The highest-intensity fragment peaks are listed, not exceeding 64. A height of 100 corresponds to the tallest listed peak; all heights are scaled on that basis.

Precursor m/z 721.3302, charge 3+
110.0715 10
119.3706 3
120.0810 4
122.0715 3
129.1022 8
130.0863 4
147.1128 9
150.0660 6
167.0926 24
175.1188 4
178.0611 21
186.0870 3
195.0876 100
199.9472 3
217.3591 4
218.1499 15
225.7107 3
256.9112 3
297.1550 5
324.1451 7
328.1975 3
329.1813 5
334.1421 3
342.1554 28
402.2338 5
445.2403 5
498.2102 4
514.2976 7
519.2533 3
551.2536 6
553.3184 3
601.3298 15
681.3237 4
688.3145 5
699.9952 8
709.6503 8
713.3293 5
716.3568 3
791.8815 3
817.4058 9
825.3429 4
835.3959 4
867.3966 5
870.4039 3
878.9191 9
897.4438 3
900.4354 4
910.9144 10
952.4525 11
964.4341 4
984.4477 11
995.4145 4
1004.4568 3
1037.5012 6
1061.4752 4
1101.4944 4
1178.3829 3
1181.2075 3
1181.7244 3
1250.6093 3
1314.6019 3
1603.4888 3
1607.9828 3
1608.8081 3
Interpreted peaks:
* 147.1128 = y1
* 218.1499 = y2
* 514.2976 = y5
* 601.3298 = y6
* 716.3568 = y7
* 817.4058 = y8
* 964.4341 = y9
* 1101.4944 = y10
* 551.2536 = y10(2+)
* 1314.6019 = y13
* 867.3966 = y17(2+)
* 910.9144 = y18(2+)
* 984.4477 = y19(2+)
* 195.0876 = b2
* 342.1554 = b3
* 1061.4752 = b11
* 129.1022 = y1-H2O
* 130.0863 = y1-NH3
* 328.1975 = y3-H2O
* 329.1813 = y3-NH3
* 900.4354 = y9-CH4SO
* 1037.5012 = y10-CH4SO
* 519.2533 = y10-CH4SO(2+)
* 1250.6093 = y13-CH4SO
* 713.3293 = y14-NH3(2+)
* 835.3959 = y17-CH4SO(2+)
* 878.9191 = y18-CH4SO(2+)
* 952.4525 = y19-CH4SO(2+)
* 324.1451 = b3-H2O
* 498.2102 = b5-H2O
* 167.0926 = a2
* 699.9952 = precursor-CH4SO(3+)
* 186.0870 = internal-QG
* 297.1550 = internal-PAQ
* 110.0715 = imm. H
* 120.0810 = imm. F
Top hit: GHFSSGFQGGVHM(ox)TDSPAQAK, probability 99%
Chemical formula: C92H136N28O31S
Error: +1.9 ppm
Backbone bonds with an ion: 12 of 20
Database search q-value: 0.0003
Protein: Succinate--CoA ligase [ADP-forming] subunit beta, mitochondrial (A0A0F7SWJ9)
Precursor neutral mass: 2160.969 Da

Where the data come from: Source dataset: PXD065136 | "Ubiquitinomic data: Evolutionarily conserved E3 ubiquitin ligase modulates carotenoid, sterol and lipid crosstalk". Taxonomy: Phaffia rhodozyma. Experimental condition: strain: CBS 6938; material: cells; time: 12 h culture; extract: K-ε-GG ubiquitin remnant peptide enrichment. Peptides were produced with trypsin as the protease. Acquisition: HCD on Q Exactive HF-X.